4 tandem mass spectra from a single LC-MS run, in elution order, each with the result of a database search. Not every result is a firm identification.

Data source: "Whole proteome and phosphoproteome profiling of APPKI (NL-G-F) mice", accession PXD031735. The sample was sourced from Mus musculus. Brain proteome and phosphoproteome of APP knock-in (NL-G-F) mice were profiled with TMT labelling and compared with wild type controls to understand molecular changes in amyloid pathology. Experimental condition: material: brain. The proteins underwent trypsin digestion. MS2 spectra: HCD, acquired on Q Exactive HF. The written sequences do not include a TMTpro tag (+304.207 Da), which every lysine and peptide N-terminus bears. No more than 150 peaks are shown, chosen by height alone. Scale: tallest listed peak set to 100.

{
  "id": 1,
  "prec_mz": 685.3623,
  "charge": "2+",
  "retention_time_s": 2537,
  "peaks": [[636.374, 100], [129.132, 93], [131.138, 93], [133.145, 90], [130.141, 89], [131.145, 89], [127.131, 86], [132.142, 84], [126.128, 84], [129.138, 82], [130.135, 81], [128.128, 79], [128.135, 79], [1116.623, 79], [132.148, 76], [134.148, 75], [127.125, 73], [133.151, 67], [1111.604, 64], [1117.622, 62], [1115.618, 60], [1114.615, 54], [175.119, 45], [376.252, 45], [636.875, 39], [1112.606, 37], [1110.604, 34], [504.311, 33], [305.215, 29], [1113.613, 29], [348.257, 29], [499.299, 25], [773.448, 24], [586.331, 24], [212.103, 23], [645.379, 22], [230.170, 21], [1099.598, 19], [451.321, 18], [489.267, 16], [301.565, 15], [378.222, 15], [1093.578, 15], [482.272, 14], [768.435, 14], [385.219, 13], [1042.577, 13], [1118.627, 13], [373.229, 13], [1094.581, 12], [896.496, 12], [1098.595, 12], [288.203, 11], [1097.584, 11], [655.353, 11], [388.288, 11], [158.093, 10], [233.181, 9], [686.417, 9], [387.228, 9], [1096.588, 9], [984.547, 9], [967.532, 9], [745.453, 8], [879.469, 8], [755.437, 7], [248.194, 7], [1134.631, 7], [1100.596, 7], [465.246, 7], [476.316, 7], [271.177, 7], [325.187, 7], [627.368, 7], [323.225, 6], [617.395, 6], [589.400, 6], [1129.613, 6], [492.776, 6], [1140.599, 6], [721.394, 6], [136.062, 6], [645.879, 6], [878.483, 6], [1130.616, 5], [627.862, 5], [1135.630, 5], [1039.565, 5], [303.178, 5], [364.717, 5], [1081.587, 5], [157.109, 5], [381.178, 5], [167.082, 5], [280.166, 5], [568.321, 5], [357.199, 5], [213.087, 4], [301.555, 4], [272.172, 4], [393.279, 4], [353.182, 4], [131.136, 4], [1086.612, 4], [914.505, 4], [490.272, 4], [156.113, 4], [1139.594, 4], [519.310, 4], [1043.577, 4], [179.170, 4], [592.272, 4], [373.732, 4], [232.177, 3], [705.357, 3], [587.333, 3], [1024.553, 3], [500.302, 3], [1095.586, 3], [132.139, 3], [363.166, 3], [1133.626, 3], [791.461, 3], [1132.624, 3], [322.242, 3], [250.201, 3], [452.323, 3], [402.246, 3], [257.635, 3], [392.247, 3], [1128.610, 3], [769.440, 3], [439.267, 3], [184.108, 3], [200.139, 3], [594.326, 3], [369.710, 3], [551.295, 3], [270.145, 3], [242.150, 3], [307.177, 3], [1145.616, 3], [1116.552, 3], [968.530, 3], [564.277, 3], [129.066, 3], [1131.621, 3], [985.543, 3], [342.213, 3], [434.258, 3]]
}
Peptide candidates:
#1 AQIS(+79.97)SPNLR | 75%
#2 AQISS(+79.97)PNLR | 25%
The site of the modification is ambiguous.
From protein: SH3 and PX domain-containing protein 2A (Sh3pxd2a, O89032)
Residues: 416-424
Precursor neutral mass: 1368.710 Da
Identified fragments (first sequence): precursor-H3PO4++ 636.374, tag reporter 129.132, tag reporter 131.138, tag reporter 133.145, tag reporter 130.141, tag reporter 131.145, tag reporter 127.131, tag reporter 132.142, tag reporter 126.128, tag reporter 129.138, tag reporter 130.135, tag reporter 128.128, tag reporter 128.135, tag reporter 132.148, tag reporter 134.148, tag reporter 127.125, tag reporter 133.151, y(1) 175.119, b(1) 376.252, precursor-H3PO4++ M+1 636.875, b(2) 504.311, cleaved tag 305.215, a(1) 348.257, y(4) 499.299, b(5)-H3PO4 773.448, y(5) 586.331, y(4)-NH3 482.272, y(7)-H3PO4 768.435, y(3)-NH3 385.219, y(8)-H3PO4 896.496, y(2) 288.203, y(6)-H3PO4 655.353, y(1)-NH3 158.093, b(7)-H3PO4 984.547, a(2) 476.316, y(2)-NH3 271.177, PNL internal 325.187, b(3) 617.395, a(3) 589.400, y(1)-H2O 157.109, y(5)-H2O 568.321, tag reporter 131.136, y(5) M+1 587.333, y(4) M+1 500.302, tag reporter 132.139, y(3) 402.246, y(7)-H3PO4 M+1 769.440, b(7)-H3PO4 M+1 985.543

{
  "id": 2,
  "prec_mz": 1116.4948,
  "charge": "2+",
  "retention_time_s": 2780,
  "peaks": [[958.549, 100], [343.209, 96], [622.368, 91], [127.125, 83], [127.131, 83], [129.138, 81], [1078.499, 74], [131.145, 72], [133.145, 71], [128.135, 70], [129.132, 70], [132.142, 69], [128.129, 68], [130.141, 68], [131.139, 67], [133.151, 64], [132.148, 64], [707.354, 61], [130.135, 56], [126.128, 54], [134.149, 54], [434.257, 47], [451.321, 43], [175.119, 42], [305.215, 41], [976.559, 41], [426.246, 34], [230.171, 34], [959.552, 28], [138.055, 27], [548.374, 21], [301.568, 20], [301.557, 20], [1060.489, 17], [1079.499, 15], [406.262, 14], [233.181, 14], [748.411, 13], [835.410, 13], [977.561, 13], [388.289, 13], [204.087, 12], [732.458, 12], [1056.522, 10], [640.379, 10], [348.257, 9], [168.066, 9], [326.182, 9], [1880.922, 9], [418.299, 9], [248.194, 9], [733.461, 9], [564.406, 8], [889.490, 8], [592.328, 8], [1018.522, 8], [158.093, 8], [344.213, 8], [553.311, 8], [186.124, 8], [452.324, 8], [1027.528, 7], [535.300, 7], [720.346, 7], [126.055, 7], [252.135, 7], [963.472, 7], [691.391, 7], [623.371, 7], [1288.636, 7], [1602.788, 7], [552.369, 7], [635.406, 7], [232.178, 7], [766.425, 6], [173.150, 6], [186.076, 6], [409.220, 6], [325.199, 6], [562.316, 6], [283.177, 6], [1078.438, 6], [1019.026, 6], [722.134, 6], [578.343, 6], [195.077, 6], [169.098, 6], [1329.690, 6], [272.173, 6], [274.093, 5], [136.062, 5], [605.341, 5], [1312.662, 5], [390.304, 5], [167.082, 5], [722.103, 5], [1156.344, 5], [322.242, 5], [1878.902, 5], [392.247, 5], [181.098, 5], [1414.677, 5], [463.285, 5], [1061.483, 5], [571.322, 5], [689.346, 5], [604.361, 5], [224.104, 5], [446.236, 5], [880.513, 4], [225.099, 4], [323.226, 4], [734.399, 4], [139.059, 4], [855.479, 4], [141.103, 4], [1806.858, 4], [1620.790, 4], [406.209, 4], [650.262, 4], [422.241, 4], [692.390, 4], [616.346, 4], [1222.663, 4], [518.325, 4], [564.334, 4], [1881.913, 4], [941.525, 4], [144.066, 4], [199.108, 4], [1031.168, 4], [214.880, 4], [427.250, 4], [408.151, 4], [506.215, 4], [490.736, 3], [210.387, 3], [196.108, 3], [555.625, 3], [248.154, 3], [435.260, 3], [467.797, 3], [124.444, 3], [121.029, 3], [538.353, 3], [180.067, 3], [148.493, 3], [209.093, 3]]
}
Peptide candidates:
#1 EGTDQQDPIGS(+79.97)PVT(+79.97)PAR | 90%
Molecular formula: C81[13C]7H145N23[15N]2O38P2
Intensity explained: 67%
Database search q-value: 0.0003
From protein: Leucine-rich repeat-containing protein 75A (Lrrc75a, Q7TSF4)
Residues: 312-328
Precursor neutral mass: 2230.975 Da
Order taken from the database: G2-T3, P8-I9, G10-S11, P12-T14, P15-A16
Identified fragments: y(3) 343.209, y(6)-H3PO4 622.368, tag reporter 127.125, tag reporter 127.131, tag reporter 129.138, b(7) 1078.499, tag reporter 131.145, tag reporter 133.145, tag reporter 128.135, tag reporter 129.132, tag reporter 132.142, tag reporter 128.129, tag reporter 130.141, tag reporter 131.139, tag reporter 133.151, tag reporter 132.148, b(4) 707.354, tag reporter 130.135, tag reporter 126.128, tag reporter 134.149, b(1) 434.257, y(1) 175.119, cleaved tag 305.215, y(4)-H3PO4 426.246, b(7)-H2O 1060.489, b(7) M+1 1079.499, a(1) 406.262, b(5) 835.410, y(10)-H3PO4 1056.522, y(3)-NH3 326.182, b(3) 592.328, y(1)-NH3 158.093, y(3) M+1 344.213, y(6) 720.346, b(6) 963.472, y(6)-H3PO4 M+1 623.371, b(9) 1288.636, y(3)-H2O 325.199, PA internal 169.098, b(11)-H3PO4 1414.677, a(2) 463.285, b(7)-H2O M+1 1061.483, b(4)-H2O 689.346, PA-CO internal 141.103, a(3) 564.334, y(4)-H3PO4 M+1 427.250, y(4)-H2O 506.215, b(1) M+1 435.260

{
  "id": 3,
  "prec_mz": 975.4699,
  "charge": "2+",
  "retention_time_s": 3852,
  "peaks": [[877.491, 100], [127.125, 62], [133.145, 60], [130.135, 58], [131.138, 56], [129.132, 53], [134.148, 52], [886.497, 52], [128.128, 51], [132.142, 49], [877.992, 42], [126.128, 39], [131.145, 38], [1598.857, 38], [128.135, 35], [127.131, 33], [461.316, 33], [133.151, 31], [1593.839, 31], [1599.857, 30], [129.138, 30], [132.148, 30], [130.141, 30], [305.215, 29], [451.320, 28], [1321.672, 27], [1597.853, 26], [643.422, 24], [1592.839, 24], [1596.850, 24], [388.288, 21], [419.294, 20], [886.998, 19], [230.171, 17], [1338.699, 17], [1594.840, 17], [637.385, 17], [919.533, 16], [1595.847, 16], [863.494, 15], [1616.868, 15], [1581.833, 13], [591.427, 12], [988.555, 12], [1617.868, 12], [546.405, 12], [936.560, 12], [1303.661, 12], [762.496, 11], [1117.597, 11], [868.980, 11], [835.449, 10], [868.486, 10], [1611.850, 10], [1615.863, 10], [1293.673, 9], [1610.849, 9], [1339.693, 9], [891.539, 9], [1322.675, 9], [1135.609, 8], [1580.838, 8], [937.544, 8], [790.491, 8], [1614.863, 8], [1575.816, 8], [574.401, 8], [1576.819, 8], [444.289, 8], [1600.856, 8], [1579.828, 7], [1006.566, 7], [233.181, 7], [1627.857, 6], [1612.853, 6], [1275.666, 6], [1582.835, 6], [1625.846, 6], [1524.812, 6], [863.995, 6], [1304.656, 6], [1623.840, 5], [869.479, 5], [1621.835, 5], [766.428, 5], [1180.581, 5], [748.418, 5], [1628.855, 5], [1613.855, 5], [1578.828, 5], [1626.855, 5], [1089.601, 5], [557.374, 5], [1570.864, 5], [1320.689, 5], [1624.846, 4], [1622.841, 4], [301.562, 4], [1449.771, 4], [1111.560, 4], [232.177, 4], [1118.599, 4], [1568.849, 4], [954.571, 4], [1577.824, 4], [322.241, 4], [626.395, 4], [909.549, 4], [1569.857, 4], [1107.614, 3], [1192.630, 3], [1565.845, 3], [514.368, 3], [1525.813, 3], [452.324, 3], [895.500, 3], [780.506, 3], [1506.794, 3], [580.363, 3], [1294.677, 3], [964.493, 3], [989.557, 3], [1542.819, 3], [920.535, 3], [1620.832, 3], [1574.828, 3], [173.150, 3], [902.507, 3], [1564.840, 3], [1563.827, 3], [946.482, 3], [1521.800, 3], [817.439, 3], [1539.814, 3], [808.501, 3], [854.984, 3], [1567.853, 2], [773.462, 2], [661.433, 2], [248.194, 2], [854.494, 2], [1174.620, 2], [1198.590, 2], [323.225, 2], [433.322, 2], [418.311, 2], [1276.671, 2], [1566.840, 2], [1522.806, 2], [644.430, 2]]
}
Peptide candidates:
#1 RLS(+79.97)FES(+79.97)EGEK | 99%
Molecular formula: C66[13C]14H132N16[15N]4O31P2
Intensity explained: 47%
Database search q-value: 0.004
From protein: Voltage-gated inwardly rectifying potassium channel KCNH7 (Kcnh7, Q9ER47)
Residues: 889-898
Precursor neutral mass: 1948.925 Da
Order taken from the database: S3-S6
Identified fragments: tag reporter 127.125, tag reporter 133.145, tag reporter 130.135, tag reporter 131.138, tag reporter 129.132, tag reporter 134.148, tag reporter 128.128, tag reporter 132.142, tag reporter 126.128, tag reporter 131.145, tag reporter 128.135, tag reporter 127.131, b(1) 461.316, tag reporter 133.151, tag reporter 129.138, tag reporter 132.148, tag reporter 130.141, cleaved tag 305.215, y(1) 451.320, b(3)-H3PO4 643.422, y(3) 637.385, b(5)-H3PO4 919.533, a(2) 546.405, y(5)-H3PO4 835.449, b(4)-H3PO4 790.491, b(2) 574.401, y(4) 766.428, y(4)-H2O 748.418, b(2)-NH3 557.374, y(7)-H3PO4 1111.560, y(1) M+1 452.324, y(2) 580.363, y(6)-H3PO4 964.493, b(5)-H3PO4 M+1 920.535, a(1) 433.322, b(3)-H3PO4 M+1 644.430

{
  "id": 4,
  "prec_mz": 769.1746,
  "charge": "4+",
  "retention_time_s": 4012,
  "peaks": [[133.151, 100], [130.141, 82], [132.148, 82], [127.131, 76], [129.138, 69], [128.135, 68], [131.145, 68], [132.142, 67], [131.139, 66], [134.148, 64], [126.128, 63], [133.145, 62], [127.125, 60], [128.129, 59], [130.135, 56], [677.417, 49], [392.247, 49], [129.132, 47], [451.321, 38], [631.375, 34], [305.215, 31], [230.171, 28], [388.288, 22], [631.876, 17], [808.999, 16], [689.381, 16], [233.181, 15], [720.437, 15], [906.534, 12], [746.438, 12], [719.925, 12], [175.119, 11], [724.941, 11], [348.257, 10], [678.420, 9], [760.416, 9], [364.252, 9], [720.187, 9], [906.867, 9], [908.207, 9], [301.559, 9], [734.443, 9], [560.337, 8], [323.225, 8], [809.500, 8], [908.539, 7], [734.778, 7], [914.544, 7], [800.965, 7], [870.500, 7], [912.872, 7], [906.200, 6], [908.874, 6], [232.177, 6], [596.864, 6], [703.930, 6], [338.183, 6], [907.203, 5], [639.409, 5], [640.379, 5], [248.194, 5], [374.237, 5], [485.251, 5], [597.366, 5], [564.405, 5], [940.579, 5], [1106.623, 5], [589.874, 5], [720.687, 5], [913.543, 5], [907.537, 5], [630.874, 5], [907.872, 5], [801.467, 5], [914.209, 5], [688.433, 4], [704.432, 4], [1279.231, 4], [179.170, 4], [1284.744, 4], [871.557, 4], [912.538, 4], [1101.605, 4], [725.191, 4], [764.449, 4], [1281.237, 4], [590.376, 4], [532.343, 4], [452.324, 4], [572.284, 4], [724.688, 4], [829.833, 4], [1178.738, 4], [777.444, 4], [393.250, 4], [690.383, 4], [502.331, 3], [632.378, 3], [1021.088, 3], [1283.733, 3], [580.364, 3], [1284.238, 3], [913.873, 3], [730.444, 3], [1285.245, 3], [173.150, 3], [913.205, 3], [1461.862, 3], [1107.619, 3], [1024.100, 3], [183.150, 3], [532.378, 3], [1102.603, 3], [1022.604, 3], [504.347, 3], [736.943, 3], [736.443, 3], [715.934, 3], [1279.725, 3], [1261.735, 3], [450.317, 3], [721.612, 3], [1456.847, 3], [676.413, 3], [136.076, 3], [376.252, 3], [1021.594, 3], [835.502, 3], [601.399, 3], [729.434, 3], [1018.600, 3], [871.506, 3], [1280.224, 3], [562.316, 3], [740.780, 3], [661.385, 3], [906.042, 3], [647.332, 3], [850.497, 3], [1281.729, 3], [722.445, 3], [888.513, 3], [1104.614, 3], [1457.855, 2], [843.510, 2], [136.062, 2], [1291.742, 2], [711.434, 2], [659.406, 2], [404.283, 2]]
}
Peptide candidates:
#1 SPAEAKS(+79.97)PIEVKS(+79.97)PEK | 99%
Molecular formula: C106[13C]28H227N23[15N]8O44P2
Intensity explained: 75%
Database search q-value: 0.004
From protein: Neurofilament heavy polypeptide (Nefh, P19246)
Residues: 757-772
Precursor neutral mass: 3072.669 Da
Order taken from the database: P2-A3, S7-S13
Identified fragments: tag reporter 133.151, tag reporter 130.141, tag reporter 132.148, tag reporter 127.131, tag reporter 129.138, tag reporter 128.135, tag reporter 131.145, tag reporter 132.142, tag reporter 131.139, tag reporter 134.148, tag reporter 126.128, tag reporter 133.145, tag reporter 127.125, tag reporter 128.129, tag reporter 130.135, y(3) 677.417, b(1) 392.247, tag reporter 129.132, y(1) 451.321, b(7)-H3PO4++ 631.375, cleaved tag 305.215, b(7)-H3PO4++ M+1 631.876, y(9)-H3PO4++ 808.999, b(4) 689.381, y(4)-H3PO4 746.438, y(3) M+1 678.420, b(5) 760.416, a(1) 364.252, b(3) 560.337, y(9)-H3PO4++ M+1 809.500, b(10)-H3PO4++ 800.965, b(6)++ 596.864, y(7)-H3PO4++ 703.930, y(6)-H3PO4++ 639.409, b(6)++ M+1 597.366, b(12)-H2O++ 1106.623, y(5)-H3PO4++ 589.874, b(10)-H3PO4++ M+1 801.467, AEAK internal 704.432, PIEVK internal 871.557, y(5)-H3PO4++ M+1 590.376, a(3) 532.343, y(1) M+1 452.324, y(5)-H3PO4 1178.738, b(1) M+1 393.250, b(4) M+1 690.383, b(7)-H3PO4++ M+2 632.378, y(2) 580.364, VK internal 532.378, AK internal 504.347, b(9)-H3PO4++ M+1 736.943, b(9)-H3PO4++ 736.443, b(7)-H3PO4 1261.735, a(4) 661.385, b(11)-H3PO4++ 850.497, y(3)-H2O 659.406